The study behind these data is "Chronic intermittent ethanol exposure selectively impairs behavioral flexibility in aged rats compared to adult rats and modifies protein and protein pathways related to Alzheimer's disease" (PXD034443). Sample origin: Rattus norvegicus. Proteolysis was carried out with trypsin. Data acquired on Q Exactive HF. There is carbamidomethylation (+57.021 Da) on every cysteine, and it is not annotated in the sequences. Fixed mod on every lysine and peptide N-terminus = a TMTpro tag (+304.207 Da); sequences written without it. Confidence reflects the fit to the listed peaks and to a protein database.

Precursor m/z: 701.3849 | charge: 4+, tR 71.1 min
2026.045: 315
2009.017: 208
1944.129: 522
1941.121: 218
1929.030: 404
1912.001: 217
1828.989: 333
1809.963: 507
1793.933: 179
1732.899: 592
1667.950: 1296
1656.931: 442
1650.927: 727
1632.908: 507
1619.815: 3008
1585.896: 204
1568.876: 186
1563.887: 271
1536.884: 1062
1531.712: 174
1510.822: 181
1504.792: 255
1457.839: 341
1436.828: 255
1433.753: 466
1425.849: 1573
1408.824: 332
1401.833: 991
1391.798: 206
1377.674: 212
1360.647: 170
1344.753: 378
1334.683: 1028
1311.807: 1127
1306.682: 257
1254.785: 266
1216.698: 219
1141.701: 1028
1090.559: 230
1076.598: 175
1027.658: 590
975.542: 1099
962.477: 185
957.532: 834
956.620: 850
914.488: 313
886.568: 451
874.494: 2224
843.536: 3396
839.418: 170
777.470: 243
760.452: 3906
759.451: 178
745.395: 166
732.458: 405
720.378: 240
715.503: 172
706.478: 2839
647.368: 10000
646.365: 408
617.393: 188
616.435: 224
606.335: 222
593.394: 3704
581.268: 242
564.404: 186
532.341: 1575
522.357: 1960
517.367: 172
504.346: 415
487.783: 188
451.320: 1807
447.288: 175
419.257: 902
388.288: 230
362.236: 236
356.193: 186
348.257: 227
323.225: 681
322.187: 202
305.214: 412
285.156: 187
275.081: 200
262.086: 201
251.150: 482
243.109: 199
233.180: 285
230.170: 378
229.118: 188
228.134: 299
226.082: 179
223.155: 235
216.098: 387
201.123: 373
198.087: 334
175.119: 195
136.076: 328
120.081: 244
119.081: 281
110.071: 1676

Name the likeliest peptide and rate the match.
GGIDINTCNQNGLNALHLAAK (0.99)

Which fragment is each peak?
110.071 is imm. H; 198.087 is internal NT-H2O; 201.123 is internal ID-CO; 216.098 is internal NT; 223.155 is internal LH-CO; 228.134 is internal IN; 229.118 is internal ID; 243.109 is internal NQ; 251.150 is internal LH; 262.086 is internal TC; 275.081 is internal CN; 285.156 is internal NGL; 305.214 is intact tag; 322.187 is internal ALH; 356.193 is internal GLNA; 362.236 is b1; 419.257 is b2; 451.320 is y1; 504.346 is a3; 522.357 is y2; 532.341 is b3; 593.394 is y3; 647.368 is b4; 706.478 is y4; 732.458 is a5; 760.452 is b5; 843.536 is y5; 874.494 is b6; 914.488 is y14(2+); 956.620 is y6; 957.532 is b7-H2O; 975.542 is b7; 1027.658 is y7; 1141.701 is y8; 1254.785 is y9; 1311.807 is y10; 1360.647 is b10-NH3; 1377.674 is b10; 1408.824 is y11-NH3; 1425.849 is y11; 1531.712 is b12-NH3; 1536.884 is y12-NH3; 1650.927 is y13-NH3; 1667.950 is y13; 1912.001 is y15-NH3; 1929.030 is y15; 2026.045 is y16-NH3

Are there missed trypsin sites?
No, none.

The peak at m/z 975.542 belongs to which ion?
The ion at m/z 975.542 is b7, corresponding to the first 7 residues (GGIDINT), charge 1+.

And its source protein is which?
Ankyrin (P97582), residues 18 to 38; it is shared, with other genes numbering 1.